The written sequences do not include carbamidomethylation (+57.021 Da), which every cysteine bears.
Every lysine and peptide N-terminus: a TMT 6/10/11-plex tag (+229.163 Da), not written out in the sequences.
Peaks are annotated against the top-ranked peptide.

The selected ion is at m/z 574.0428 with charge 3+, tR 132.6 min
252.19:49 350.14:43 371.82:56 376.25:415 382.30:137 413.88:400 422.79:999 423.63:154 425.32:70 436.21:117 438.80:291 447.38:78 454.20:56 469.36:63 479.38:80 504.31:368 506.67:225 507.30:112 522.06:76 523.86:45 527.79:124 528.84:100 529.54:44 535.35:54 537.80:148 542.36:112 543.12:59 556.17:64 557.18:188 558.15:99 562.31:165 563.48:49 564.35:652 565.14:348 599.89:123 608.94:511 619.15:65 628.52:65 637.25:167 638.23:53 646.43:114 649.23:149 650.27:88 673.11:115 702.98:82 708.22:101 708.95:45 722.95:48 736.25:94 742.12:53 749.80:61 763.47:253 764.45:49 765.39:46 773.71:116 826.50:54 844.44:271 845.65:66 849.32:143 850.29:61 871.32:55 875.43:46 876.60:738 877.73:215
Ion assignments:
376.25  y1
413.88  y6-H2O^2+
422.79  y6^2+
438.80  b6^2+
479.38  y7^2+
504.31  y2
537.80  b8^2+
564.35  b9-H2O^2+
599.89  b10-H2O^2+
608.94  b10^2+
646.43  y4
673.11  b11^2+
763.47  b5
764.45  b5 M+1
826.50  y6-H2O
844.44  y6
876.60  b6
877.73  b6 M+1
Match: LPPLLLPTAAQK
Match confidence: almost certain, 99%
Formula: C76[13C]8H144N16[15N]2O19; Calculated mass: 1719.1064 Da

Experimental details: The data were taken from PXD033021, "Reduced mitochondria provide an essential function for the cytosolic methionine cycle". The analysed material came from Paratrimastix pyriformis. The protein sample was treated with trypsin for digestion. The fragmentation method was CID, and the measurements were made on Orbitrap Fusion. Expect fragment mass errors of up to 0.5 m/z.